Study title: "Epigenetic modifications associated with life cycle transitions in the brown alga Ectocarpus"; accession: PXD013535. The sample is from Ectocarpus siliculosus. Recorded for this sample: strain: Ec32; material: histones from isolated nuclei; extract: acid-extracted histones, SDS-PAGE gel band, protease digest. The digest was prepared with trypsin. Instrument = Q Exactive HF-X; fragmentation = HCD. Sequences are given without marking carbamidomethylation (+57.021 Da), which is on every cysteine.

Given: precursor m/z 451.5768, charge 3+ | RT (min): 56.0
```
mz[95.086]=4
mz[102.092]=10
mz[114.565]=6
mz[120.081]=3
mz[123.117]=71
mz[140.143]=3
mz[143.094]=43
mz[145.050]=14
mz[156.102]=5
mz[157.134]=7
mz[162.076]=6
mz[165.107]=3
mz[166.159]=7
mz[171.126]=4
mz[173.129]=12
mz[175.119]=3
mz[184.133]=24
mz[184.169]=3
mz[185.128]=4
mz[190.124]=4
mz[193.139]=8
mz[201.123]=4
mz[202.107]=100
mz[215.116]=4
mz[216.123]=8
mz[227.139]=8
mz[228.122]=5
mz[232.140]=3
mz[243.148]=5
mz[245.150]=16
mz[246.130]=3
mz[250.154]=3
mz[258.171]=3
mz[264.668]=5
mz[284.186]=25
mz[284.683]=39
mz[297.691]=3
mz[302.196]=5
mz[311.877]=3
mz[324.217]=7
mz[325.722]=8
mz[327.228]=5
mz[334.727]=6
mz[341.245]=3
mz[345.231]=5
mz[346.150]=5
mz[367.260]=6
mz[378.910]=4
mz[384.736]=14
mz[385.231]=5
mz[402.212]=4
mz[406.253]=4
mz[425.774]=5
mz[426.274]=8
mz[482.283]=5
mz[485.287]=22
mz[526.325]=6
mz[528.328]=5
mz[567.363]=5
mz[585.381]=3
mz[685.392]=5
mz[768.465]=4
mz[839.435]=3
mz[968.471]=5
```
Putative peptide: IASIEDEIHLGR
Reliability: highly likely
Other possibilities: none
Share of listed intensity explained: 5% | Cleavages seen: 6 of 11 | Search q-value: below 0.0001 | Protein match: Band 7 domain-containing protein (Esi_0401_0016, D8LMM6) | Position in protein: 202-213 | Precursor neutral mass: 1351.709 Da | Order not shown by the fragments: I1-A2, S3-I4, D6-I8, H9-L10
Fragment matches: 157.13 a2; 175.12 y1; 185.13 b2; 215.12 y2-NH3; 232.14 y2; 482.28 y4; 839.44 y7; 968.47 y8